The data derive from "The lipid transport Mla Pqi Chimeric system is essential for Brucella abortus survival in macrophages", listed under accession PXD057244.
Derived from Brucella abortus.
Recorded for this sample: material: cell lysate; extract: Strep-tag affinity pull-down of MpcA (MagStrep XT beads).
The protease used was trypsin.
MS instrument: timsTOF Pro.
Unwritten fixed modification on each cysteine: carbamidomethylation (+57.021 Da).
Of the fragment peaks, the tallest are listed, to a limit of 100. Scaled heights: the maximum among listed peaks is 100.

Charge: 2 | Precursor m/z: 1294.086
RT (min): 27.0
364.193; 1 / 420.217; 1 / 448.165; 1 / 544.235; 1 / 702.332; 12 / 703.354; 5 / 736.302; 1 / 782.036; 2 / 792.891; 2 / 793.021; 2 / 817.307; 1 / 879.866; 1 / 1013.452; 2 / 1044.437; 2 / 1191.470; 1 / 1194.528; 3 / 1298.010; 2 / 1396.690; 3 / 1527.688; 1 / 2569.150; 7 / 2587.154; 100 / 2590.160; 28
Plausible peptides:
#1 QASSSTGDTPQMPANPDSIPGQGDTK [tentative]
Explained peaks:
420.217 → y4
544.235 → b6-H2O
702.332 → y7
1013.452 → y20++
1191.470 → b12
1194.528 → y24++
1396.690 → y14
1527.688 → y15